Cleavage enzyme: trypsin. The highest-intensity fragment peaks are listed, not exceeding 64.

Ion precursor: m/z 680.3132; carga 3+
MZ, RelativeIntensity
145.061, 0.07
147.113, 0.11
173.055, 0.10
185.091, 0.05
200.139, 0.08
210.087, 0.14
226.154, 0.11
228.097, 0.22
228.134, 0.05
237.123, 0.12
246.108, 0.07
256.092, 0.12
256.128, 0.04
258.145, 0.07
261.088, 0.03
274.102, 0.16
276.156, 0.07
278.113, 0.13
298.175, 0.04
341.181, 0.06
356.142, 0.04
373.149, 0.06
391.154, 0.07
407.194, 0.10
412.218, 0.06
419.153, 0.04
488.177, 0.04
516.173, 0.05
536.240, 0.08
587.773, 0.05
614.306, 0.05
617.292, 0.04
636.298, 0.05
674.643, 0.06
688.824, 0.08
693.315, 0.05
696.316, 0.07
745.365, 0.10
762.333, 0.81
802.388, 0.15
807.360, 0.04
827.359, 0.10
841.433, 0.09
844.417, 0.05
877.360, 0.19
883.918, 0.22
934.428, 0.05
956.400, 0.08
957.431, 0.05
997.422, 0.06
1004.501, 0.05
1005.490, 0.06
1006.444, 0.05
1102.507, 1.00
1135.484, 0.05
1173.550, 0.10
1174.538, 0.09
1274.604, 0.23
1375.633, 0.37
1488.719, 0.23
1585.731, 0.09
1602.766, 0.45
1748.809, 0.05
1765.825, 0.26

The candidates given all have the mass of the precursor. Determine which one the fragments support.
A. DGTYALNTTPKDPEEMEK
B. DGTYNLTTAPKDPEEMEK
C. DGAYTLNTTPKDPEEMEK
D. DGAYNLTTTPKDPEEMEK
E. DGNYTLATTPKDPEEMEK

Candidate B, DGTYNLTTAPKDPEEMEK. Matching b and y ions: 11 for A, 15 for B, 8 for C, 8 for D and 10 for E.

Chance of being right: 99%
Labelled peaks: a2 = 145.061 | y1 = 147.113 | b2 = 173.055 | int NL-CO = 200.139 | int PK = 226.154 | int NL = 228.134 | a3 = 246.108 | b3-H2O = 256.092 | y2-H2O = 258.145 | int EM = 261.088 | b3 = 274.102 | y2 = 276.156 | int YN = 278.113 | int PKD = 341.181 | int PEE = 356.142 | y3 = 407.194 | int APKD = 412.218 | b4-H2O = 419.153 | y4 = 536.240 | prec-NH3^3 = 674.643 | int PKDPEE = 696.316 | y6 = 762.333 | y7 = 877.360 | y9 = 1102.507 | y10 = 1173.550 | y11 = 1274.604 | y12 = 1375.633 | y13 = 1488.719 | y14-NH3 = 1585.731 | y14 = 1602.766 | y15-NH3 = 1748.809 | y15 = 1765.825